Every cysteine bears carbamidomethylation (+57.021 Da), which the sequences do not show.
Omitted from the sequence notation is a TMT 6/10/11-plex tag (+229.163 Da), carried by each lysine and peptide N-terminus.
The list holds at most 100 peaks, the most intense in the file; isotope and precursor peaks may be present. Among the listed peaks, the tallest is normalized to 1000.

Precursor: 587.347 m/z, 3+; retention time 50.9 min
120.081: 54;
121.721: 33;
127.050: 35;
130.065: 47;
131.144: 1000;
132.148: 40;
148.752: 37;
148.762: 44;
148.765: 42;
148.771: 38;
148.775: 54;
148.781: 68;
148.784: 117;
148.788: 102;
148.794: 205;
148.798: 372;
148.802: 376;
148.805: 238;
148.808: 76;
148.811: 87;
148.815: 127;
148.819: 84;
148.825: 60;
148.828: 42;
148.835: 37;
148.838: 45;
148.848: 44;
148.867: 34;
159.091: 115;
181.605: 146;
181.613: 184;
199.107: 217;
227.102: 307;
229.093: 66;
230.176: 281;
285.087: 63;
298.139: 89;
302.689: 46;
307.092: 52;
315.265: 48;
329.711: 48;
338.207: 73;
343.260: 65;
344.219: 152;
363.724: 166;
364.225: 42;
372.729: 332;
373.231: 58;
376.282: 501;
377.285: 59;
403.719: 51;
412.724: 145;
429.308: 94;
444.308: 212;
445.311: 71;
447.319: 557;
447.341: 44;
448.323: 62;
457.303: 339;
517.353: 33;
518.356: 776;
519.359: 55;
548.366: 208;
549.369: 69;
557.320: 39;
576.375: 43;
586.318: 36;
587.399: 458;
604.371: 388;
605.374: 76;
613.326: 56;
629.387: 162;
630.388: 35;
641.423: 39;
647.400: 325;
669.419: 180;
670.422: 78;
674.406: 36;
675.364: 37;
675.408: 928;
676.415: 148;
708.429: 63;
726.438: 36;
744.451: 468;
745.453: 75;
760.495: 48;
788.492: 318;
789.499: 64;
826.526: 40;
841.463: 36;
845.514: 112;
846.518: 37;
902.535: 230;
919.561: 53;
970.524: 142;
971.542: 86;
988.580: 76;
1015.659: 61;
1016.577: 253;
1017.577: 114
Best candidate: NIFAIGGNPEAAK - 99%
Chemical formula: C74[13C]8H132N18[15N]2O22 | Intensity explained: 56% | Backbone bonds with an ion: 12 of 12 | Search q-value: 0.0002 | Stretches of unproven order: none
Ions assigned:
120.081,Imm-F
131.144,tag reporter
132.148,tag reporter isotope
229.093,int(GGN)
344.219,b1
363.724,y5-H2O++
364.225,y5-H2O++ isotope
372.729,y5++
373.231,y5++ isotope
376.282,y1
377.285,y1 isotope
429.308,a2
447.319,y2
448.323,y2 isotope
457.303,b2
518.356,y3
519.359,y3 isotope
576.375,a3
604.371,b3
605.374,b3 isotope
629.387,y4-H2O
630.388,y4-H2O isotope
647.400,y4
675.408,b4
676.415,b4 isotope
726.438,y5-H2O
744.451,y5
745.453,y5 isotope
760.495,a5
788.492,b5
789.499,b5 isotope
841.463,y6-NH3
845.514,b6
846.518,b6 isotope
902.535,b7
988.580,a8
1016.577,b8
1017.577,b8 isotope

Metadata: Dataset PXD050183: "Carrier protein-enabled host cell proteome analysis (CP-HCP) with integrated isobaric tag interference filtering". The analysed material came from Escherichia coli. Experimental condition: strain: DH5-alpha; material: cell lysate digest; medium: LB broth. Enzyme used for proteolysis: trypsin. How were the spectra acquired? On Orbitrap Fusion, using HCD.